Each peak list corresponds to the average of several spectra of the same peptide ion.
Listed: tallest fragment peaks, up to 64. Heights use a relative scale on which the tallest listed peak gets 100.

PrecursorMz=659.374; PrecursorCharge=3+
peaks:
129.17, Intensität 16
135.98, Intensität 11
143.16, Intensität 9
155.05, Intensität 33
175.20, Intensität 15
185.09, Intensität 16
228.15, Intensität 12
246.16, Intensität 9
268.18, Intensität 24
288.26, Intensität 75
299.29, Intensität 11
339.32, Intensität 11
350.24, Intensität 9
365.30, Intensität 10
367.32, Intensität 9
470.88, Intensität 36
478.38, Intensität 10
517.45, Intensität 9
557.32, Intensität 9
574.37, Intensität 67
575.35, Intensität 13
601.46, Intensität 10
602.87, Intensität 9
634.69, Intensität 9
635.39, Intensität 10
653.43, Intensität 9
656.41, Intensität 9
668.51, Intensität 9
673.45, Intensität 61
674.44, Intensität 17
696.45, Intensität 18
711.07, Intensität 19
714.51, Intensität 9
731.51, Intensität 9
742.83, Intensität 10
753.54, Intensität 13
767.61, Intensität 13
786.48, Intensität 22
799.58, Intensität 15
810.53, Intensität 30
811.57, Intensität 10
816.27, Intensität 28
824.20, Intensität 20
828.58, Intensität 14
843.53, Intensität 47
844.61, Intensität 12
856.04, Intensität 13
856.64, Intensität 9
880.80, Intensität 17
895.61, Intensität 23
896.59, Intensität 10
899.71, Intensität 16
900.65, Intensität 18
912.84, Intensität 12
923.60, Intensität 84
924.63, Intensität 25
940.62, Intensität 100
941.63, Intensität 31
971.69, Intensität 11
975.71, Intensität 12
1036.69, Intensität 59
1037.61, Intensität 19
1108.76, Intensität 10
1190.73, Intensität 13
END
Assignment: GIQFLHGGIIPGLVGNDLR
Confidence: very strong, 99%
Formula: C90H146N26O24
Assigned peaks: {"a2": 143.16, "y1": 175.20, "y2": 288.26, "b3": 299.29, "y9++": 470.88, "y4": 517.45, "y5-NH3": 557.32, "y5": 574.37, "y5 iso1": 575.35, "precursor-H2O+++": 653.43, "y6-NH3": 656.41, "a6": 668.51, "y6": 673.45, "y6 iso1": 674.44, "b6": 696.45, "b7": 753.54, "y7": 786.48, "b8": 810.53, "b8 iso1": 811.57, "y8": 843.53, "y8 iso1": 844.61, "b9": 923.60, "b9 iso1": 924.63, "y9": 940.62, "y9 iso1": 941.63, "b10": 1036.69, "b10 iso1": 1037.61, "b12": 1190.73}

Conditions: Taxon: Zea mays. The technique used to fragment the peptides was HCD. MS2 resolution: low (0.5 m/z tolerance).